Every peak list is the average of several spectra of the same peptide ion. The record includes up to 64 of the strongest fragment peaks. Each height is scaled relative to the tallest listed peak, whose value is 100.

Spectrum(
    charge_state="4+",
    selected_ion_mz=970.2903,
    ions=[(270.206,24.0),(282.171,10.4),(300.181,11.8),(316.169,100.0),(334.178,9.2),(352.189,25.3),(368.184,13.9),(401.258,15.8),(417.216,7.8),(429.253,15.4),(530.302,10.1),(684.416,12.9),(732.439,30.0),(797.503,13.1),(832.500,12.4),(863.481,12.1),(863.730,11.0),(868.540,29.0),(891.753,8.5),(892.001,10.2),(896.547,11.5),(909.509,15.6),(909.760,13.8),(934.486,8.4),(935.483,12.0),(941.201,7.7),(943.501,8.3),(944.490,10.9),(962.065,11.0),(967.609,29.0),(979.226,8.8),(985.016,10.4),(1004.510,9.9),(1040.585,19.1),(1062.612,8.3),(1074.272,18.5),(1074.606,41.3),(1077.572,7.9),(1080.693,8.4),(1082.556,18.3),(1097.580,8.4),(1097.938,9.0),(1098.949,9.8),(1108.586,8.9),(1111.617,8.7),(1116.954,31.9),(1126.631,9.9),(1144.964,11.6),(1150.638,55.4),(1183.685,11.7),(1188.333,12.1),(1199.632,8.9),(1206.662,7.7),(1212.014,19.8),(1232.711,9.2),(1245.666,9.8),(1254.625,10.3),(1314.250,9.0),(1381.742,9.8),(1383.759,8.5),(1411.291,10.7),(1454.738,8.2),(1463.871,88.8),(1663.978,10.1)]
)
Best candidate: MIAITGATGQLGHYVIESLMKTVPASQIVAIVRNPAK (0.99)
Formula: C173H293N47O49S2; Taxon: Escherichia coli; Order not shown by the fragments: M1-I2, G9-Q10, G12-H13, V15-I16, E17-L19, T22-V23, P24-Q27, V32-R33, N34-K37
Matched peaks:
- 316.169: b3+
- 401.258: a4+
- 429.253: b4+
- 530.302: b5+
- 684.416: y6+
- 732.439: y14++
- 797.503: y7+
- 832.500: y16++
- 868.540: y8+
- 896.547: y17++
- 941.201: y26+++
- 944.490: b10+
- 962.065: y18++
- 967.609: y9+
- 1040.585: y29+++
- 1074.272: y30+++
- 1074.606: y30+++ isotope
- 1080.693: y10+
- 1097.580: b12-NH3+
- 1097.938: y31+++
- 1116.954: y32+++
- 1126.631: y21++
- 1150.638: b33+++
- 1188.333: y34+++
- 1199.632: b23-NH3++
- 1212.014: y35+++
- 1232.711: y23++
- 1314.250: y24++
- 1411.291: y26++
- 1463.871: y14+
- 1663.978: y16+

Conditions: The analysed material came from Escherichia coli. Fragmentation | HCD.